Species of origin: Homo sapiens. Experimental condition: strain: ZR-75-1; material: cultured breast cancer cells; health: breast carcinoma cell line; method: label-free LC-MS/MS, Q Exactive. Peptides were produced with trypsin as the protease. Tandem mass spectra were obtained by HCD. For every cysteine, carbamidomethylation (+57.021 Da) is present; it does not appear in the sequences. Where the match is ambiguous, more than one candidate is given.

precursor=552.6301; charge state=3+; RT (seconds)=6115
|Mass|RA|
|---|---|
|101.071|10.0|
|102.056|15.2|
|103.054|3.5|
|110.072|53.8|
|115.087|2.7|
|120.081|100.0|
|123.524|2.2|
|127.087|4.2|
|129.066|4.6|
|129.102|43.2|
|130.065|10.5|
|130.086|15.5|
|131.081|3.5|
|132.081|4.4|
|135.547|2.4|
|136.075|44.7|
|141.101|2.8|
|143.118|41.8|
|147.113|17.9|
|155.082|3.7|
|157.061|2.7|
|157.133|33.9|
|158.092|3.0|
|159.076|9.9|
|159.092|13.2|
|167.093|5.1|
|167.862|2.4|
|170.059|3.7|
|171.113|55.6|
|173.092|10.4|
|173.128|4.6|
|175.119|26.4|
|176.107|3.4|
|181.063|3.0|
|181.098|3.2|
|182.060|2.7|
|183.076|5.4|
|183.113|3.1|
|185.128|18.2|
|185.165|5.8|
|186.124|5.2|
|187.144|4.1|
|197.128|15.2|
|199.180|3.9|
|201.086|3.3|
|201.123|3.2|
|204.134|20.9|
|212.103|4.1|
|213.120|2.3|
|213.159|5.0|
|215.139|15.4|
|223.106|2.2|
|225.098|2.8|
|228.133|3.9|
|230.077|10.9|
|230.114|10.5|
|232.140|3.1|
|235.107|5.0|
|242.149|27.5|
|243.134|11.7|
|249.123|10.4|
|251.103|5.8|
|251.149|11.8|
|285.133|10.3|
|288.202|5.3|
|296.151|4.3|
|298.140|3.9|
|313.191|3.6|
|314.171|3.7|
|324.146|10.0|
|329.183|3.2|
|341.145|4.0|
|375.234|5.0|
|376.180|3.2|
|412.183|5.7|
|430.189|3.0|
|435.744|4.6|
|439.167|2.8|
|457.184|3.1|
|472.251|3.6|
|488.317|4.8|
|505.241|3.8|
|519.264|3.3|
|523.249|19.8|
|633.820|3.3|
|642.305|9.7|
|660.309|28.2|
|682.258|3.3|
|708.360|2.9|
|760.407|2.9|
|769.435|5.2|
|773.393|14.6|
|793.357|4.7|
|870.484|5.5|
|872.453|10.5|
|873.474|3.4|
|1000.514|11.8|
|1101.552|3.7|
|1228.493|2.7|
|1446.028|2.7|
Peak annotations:
y1 +K: 147.113
y2 +G: 204.134
y4 +GN(+0.98): 376.180
y5 +F: 523.249
y6 +H: 660.309
y7 +I: 773.393
y8 +V: 872.453
y9++ +A: 472.251
y10 +G: 1000.514
y11 +T: 1101.552
b2 +VA: 171.113
b3 +A: 242.149
y1-H2O: 129.102
y1-NH3: 130.086
y2-H2O: 186.124
a2: 143.118
internal-GA-CO: 101.071
internal-GA: 129.066
internal-TG-CO: 131.081
internal-AT-H2O: 155.082
internal-AI-CO: 157.133
internal-TG: 159.076
internal-AT: 173.092
internal-EA-H2O: 183.076
internal-AI: 185.128
internal-VI-CO: 185.165
internal-EA: 201.086
internal-ATG-H2O: 212.103
internal-VI: 213.159
internal-IE-CO: 215.139
internal-GAV: 228.133
internal-GN(+0.98)G: 230.077
internal-ATG: 230.114
internal-IE: 243.134
internal-IH: 251.149
internal-HF: 285.133
internal-AIE: 314.171
internal-TGAV: 329.183
internal-HFGN(+0.98): 457.184
Imm-E: 102.056
Imm-H: 110.072
Imm-F: 120.081
First choice: VAAIEATGAVIHFGN(+0.98)GK, secure, 99%
PTMs: deamidation on N15; Elemental formula: C74H118N20O23; Calculated mass: 1654.8679 Da; Backbone bonds with an ion: 12 of 16; Protein match: Dynein axonemal assembly factor 5 (DNAAF5, Q86Y56)